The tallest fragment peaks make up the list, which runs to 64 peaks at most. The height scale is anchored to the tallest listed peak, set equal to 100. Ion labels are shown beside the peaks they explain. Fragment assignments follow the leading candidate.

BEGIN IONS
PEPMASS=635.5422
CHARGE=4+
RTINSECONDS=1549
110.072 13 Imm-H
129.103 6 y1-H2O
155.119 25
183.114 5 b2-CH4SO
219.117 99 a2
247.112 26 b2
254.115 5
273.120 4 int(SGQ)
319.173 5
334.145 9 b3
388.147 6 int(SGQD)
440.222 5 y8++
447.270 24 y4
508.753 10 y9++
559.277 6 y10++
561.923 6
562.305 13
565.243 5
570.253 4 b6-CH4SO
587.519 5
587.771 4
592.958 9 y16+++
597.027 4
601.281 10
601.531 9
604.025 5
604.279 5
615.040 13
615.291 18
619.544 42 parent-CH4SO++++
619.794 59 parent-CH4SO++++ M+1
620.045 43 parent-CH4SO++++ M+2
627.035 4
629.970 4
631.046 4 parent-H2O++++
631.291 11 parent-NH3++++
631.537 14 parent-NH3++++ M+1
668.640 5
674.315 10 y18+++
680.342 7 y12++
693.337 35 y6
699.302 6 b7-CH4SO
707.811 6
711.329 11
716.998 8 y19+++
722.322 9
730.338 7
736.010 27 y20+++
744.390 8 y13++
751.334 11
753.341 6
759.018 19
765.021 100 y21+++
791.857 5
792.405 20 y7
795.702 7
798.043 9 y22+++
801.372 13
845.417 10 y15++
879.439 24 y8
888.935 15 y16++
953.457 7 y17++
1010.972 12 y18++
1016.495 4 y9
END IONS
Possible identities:
1) M(+15.99)VSGQDESSDKEITHSVMDSGRK: 0.99
PTMs: oxidation on M1
Molecular formula: C100H167N31O42S2
Precursor error: +2.8 ppm
Explained intensity: 75%
Bond coverage: 16 of 22
Neutral mass: 2538.140 Da
Order not fixed by the main ion series: S9-D10, E12-I13, M18-D19, S20-K23

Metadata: Organism(s): Homo sapiens. Digestion of the proteins employed trypsin. Fragmentation used: HCD.